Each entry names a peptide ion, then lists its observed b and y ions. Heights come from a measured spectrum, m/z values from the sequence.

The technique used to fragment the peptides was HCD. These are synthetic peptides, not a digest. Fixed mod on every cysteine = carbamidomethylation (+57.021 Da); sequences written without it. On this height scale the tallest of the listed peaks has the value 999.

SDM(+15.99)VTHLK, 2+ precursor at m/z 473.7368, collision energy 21
147.113: 320 "y1"
203.066: 300 "b2"
260.197: 260 "y2"
350.102: 370 "b3"
372.707: 999 "y6^2"
397.256: 230 "y3"
430.221: 470 "y7^2"
449.170: 110 "b4"
498.303: 589 "y4"
550.218: 90 "b5"
597.372: 609 "y5"
687.277: 180 "b6"
744.407: 470 "y6"
800.361: 320 "b7"
859.434: 60 "y7"

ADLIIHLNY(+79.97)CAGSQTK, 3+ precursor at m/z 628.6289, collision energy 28
147.113: 120 "y1"
187.071: 340 "b2"
248.160: 180 "y2"
300.155: 460 "b3"
376.174: 20 "y7^2"
376.219: 50 "y3"
413.239: 100 "b4"
463.251: 110 "y4"
520.273: 539 "y5"
567.273: 90 "b9^2"
611.252: 50 "y10^2"
663.382: 20 "b6"
679.782: 719 "y11^2"
736.324: 999 "y12^2"
751.340: 270 "y7"
776.466: 30 "b7"
792.866: 699 "y13^2"
849.408: 679 "y14^2"
869.387: 20 "b15^2"
890.509: 90 "b8"
906.921: 220 "y15^2"
994.370: 110 "y8"
1108.413: 230 "y9"
1133.539: 70 "b9"
1221.497: 290 "y10"
1358.556: 60 "y11"

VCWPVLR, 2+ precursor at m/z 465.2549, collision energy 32
175.119: 110 "y1"
242.666: 40 "y4^2"
260.106: 370 "b2"
288.203: 30 "y2"
335.705: 10 "y5^2"
387.271: 30 "y3"
415.721: 20 "y6^2"
484.324: 999 "y4"
670.404: 859 "y5"
830.434: 160 "y6"

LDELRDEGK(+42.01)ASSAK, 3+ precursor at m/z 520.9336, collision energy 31
147.113: 40 "y1"
218.150: 30 "y2"
229.118: 90 "b2"
305.182: 30 "y3"
317.182: 10 "y6^2"
358.161: 10 "b3"
392.214: 50 "y4"
463.251: 90 "y5"
545.778: 60 "y10^2"
602.320: 210 "y11^2"
633.357: 10 "y6"
666.841: 559 "y12^2"
690.378: 30 "y7"
724.355: 999 "y13^2"
819.421: 10 "y8"
928.437: 10 "b8"
934.448: 20 "y9"